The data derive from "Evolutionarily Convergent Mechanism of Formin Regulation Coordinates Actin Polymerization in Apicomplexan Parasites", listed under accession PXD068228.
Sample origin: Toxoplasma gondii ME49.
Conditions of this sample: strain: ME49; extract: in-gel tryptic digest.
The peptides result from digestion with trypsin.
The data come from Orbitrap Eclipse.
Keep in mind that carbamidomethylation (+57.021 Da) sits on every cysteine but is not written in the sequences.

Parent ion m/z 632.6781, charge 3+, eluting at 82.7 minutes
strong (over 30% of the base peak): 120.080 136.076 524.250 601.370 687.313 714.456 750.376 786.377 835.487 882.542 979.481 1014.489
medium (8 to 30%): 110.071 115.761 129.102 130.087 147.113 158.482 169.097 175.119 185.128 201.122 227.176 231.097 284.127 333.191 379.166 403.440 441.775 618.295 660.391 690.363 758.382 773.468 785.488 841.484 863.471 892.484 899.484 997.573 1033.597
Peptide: HLDSAYVLDPALGGLQVK
Chance of being right: 99%
Alternative assignments: none
Calculated monoisotopic mass: 1895.0153 Da; Mass error: -1.5 ppm; Cleavages seen: 9 of 17; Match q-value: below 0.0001; Order not shown by the fragments: H1-A5, G13-V17
Matched peaks: b6 687.313, b7 786.377, y9 882.542, y6 601.370, b9 1014.489, b5 524.250, y7 714.456, imm(Y) 136.076, y8 785.488, y9(2+) 441.775, int(PA) 169.097, imm(H) 110.071, a7 758.382, y10 997.573, y1-18 129.102, int(DPA) 284.127, int(AL) 185.128, y1 147.113, y1-17 130.087